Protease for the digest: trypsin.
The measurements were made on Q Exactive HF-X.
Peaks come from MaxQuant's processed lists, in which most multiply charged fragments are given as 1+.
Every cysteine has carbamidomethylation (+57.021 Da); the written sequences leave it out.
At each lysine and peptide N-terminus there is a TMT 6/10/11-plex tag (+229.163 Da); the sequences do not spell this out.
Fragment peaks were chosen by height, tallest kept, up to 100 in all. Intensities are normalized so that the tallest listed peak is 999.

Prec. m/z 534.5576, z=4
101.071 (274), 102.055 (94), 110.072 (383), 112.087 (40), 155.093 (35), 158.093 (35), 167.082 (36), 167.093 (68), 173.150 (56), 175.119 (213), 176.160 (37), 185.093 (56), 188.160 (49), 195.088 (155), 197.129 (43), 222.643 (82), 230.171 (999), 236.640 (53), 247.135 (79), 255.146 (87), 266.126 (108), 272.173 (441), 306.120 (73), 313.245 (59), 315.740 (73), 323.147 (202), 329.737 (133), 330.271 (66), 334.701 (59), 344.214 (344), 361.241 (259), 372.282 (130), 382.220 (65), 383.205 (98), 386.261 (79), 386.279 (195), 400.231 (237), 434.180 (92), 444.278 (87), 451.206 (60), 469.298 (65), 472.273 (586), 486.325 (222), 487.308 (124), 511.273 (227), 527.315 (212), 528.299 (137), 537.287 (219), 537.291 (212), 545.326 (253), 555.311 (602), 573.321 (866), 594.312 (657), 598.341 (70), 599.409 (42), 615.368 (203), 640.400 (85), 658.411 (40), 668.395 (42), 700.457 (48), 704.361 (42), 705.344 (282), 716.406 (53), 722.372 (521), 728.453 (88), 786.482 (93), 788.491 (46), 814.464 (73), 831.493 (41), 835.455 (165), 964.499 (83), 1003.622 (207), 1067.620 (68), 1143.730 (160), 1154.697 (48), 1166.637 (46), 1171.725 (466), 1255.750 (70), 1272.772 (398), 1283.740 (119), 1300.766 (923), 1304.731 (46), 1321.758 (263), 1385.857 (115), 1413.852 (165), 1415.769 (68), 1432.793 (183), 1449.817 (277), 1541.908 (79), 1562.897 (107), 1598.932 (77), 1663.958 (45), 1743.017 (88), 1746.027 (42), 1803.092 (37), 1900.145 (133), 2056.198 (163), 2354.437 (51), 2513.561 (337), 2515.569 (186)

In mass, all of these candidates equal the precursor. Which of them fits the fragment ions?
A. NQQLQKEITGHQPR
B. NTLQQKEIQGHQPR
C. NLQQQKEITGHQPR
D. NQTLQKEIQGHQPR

D, namely NQTLQKEIQGHQPR. Compare the matched b and y ions: 11 for A, 17 for B, 8 for C and 21 for D.

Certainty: secure
What each peak is: 101.071 is imm(Q), 102.055 is imm(E), 110.072 is imm(H), 112.087 is imm(R-NH3), 158.093 is y1-NH3, 167.093 is GH-CO internal, 175.119 is y1, 195.088 is GH internal, 230.171 is whole tag, 255.146 is y2-NH3, 266.126 is HQ internal, 272.173 is y2, 323.147 is QGH internal, 344.214 is b1, 382.220 is y3-H2O, 383.205 is y3-NH3, 400.231 is y3, 444.278 is a2, 451.206 is QGHQ internal, 469.298 is KE-H2O internal, 472.273 is b2, 486.325 is QK internal, 487.308 is KE internal, 537.291 is y4, 545.326 is a3, 573.321 is b3, 594.312 is y5, 599.409 is LQK internal, 615.368 is QKE internal, 668.395 is b4-H2O, 700.457 is TLQK internal, 705.344 is y6-NH3, 716.406 is y10-H2O^2, 722.372 is y6, 728.453 is LQKE internal, 814.464 is b5, 835.455 is y7, 964.499 is y8, 1143.730 is a6, 1154.697 is b6-NH3, 1171.725 is b6, 1272.772 is a7, 1283.740 is b7-NH3, 1300.766 is b7, 1304.731 is y9-NH3, 1321.758 is y9, 1385.857 is a8, 1413.852 is b8, 1432.793 is y10-NH3, 1449.817 is y10, 1541.908 is b9, 1562.897 is y11, 1598.932 is b10, 1663.958 is y12